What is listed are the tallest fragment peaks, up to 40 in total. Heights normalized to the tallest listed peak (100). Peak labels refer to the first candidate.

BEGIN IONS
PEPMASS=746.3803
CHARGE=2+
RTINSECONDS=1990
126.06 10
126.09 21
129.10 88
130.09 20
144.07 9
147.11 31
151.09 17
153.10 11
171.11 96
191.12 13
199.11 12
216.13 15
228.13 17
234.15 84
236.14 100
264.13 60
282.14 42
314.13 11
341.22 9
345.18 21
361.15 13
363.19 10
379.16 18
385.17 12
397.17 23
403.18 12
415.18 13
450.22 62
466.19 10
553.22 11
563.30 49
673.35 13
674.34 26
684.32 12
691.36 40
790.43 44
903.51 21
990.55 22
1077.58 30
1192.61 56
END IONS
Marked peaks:
ion	m/z
y1 +K	147.11
y2 +S	234.15
y3 +E	363.19
y4 +S	450.22
y5 +L	563.30
y6 +Q	691.36
y7 +V	790.43
y8 +L	903.51
y9 +S	990.55
y10 +S	1077.58
y11 +D	1192.61
b3 +[Acetyl]-EKD	415.18
y1-H2O	129.10
y1-NH3	130.09
y2-H2O	216.13
y3-H2O	345.18
y6-H2O	673.35
y6-NH3	674.34
b2-H2O	282.14
b3-H2O	397.17
b6-H2O	684.32
a1	144.07
int VQ	228.13
int LVQ	341.22
int DSSL	403.18
Match: [Acetyl]-EKDSSLVQLSESK
Confidence: 75%
Competing matches: EK[Acetyl]DSSLVQLSESK [10%]
Positional isomers that this scan does not fully resolve.
Precursor neutral mass: 1490.746 Da

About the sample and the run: The sample was taken from Homo sapiens. Recorded for this sample: strain: Flp-In T-REx HEK293; material: cell lysate; genotype: stable expression of EGFP-CALCOCO1; treatment: bait: EGFP-CALCOCO1; extract: GFP immunoprecipitate. The proteins had been digested by trypsin. Instrument: Q Exactive (fragmentation by HCD).